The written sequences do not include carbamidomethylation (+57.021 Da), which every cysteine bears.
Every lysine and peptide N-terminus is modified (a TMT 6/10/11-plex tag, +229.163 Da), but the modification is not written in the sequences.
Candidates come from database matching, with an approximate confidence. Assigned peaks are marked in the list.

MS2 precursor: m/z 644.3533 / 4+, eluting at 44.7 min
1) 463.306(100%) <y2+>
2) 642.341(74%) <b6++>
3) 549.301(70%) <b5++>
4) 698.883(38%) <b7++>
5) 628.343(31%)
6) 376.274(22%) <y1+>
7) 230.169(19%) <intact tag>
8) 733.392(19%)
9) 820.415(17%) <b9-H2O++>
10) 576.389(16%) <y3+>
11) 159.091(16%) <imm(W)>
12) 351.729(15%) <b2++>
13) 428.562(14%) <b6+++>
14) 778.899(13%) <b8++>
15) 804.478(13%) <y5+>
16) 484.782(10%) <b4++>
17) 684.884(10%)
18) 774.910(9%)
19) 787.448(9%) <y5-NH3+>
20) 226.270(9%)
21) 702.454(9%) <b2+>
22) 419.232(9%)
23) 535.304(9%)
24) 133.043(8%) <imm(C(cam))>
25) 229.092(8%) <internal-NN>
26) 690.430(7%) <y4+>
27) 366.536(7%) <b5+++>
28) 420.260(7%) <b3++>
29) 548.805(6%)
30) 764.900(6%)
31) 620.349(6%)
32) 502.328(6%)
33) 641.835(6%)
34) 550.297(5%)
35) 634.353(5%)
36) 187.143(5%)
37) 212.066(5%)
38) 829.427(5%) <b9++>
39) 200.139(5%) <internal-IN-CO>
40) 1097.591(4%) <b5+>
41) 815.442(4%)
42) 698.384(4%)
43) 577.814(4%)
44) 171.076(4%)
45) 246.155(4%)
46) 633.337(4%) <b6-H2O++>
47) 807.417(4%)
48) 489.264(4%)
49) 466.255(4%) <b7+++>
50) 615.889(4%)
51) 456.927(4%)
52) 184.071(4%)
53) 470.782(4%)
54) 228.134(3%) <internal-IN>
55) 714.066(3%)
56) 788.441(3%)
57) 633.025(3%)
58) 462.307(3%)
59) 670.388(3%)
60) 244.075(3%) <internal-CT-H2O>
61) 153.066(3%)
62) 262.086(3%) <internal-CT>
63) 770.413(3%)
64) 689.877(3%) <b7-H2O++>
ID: KDHEEWICTINNISK (99%)
Error: -1.5 ppm; Explained intensity: 71%; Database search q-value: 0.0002; Protein's organism: Homo sapiens; Measured neutral mass: 2573.384 Da

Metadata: organism=Homo sapiens. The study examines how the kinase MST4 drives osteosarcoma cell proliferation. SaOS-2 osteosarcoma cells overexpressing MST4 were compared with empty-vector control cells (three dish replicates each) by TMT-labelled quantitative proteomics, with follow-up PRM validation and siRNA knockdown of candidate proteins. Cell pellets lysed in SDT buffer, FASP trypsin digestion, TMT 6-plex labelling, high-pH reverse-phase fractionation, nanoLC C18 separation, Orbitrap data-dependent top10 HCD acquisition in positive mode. Recorded for this sample: strain: SaOS-2; material: osteosarcoma cells; tmt mix: MST4 overexpression and empty vector control, three replicates each. The proteins were cleaved with trypsin. MS instrument: Orbitrap Fusion | fragmentation: HCD.